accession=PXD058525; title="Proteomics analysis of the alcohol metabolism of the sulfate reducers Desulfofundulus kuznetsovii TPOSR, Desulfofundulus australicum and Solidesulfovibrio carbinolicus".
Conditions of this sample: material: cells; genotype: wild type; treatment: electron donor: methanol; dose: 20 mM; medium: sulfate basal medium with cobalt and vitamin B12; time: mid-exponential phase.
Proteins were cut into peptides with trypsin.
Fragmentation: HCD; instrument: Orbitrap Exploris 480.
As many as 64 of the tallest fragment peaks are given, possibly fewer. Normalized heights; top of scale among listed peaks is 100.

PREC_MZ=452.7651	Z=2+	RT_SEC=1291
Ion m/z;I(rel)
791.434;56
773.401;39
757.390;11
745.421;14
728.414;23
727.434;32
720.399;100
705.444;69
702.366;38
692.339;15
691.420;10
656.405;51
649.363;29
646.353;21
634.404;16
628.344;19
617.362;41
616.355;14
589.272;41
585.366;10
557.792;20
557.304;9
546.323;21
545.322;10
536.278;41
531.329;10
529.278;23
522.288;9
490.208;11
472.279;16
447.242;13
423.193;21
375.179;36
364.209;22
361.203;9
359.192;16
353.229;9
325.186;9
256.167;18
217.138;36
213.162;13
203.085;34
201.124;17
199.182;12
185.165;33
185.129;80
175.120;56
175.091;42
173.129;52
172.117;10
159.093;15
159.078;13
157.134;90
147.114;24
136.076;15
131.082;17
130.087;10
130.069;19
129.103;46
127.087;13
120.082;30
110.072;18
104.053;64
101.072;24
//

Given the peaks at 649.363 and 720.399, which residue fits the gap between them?
The observed gap, 71.036, agrees with the residue mass of alanine (A), 71.037.

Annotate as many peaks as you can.
y1 = 147.114; y3 = 423.193; y4 = 536.278; y5 = 649.363; y5^2+ = 325.186; y6 = 720.399; y7 = 791.434; b2 = 185.129; b3 = 256.167; y1-H2O = 129.103; y1-NH3 = 130.087; y3-CH4SO = 359.192; y4-CH4SO = 472.279; y5-CH4SO = 585.366; y6-CH4SO = 656.405; y7-CH4SO = 727.434; a2 = 157.134; imm M = 104.053

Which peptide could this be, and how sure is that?
  LAALLM[+15.9949]EK (99%)

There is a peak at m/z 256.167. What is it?
The signal at m/z 256.167 corresponds to b3, namely the first 3 residues (LAA), charge 1+.

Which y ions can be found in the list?
y1, y3, y4, y5, y6 and y7.